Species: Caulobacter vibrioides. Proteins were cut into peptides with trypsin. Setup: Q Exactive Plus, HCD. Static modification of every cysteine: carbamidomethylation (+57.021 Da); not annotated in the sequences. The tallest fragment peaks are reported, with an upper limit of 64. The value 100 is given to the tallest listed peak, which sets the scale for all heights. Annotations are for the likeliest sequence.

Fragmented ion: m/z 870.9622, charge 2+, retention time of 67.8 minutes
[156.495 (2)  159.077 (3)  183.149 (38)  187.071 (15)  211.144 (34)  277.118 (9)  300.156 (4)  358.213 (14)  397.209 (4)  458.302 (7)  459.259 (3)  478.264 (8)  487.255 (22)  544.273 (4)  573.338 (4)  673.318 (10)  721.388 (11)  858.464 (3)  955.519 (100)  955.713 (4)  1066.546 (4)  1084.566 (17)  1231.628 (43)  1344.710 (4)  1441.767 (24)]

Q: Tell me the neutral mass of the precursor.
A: Applying (m/z − 1.00728) × 2 yields 1739.910 Da.

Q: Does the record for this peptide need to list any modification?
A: No, none.

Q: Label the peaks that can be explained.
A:
159.077 a(2)
183.149 int IP-CO
187.071 b(2)
211.144 int IP
277.118 int FE
300.156 b(3)
358.213 int PIF
397.209 b(4)
458.302 y(4)
478.264 y(9) 2+
487.255 int PIFE
573.338 y(5)
721.388 y(13) 2+
858.464 y(8)
955.519 y(9)
1066.546 y(10)-H2O
1084.566 y(10)
1231.628 y(11)
1344.710 y(12)
1441.767 y(13)

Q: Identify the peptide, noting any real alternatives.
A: GEIPIFEPGLDDLVAR
Reliability: near certain

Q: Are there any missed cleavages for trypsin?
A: No missed sites.

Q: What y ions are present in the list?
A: y4, y5, y8, y9, y10, y11, y12 and y13.

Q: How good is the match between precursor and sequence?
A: +0.3 ppm, based on a calculated m/z of 870.9620.

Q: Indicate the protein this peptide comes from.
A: UDP-glucose 6-dehydrogenase (CCNA_02465, A0A0H3C9U8), residues 42 to 57; it is shared, with other genes numbering 1.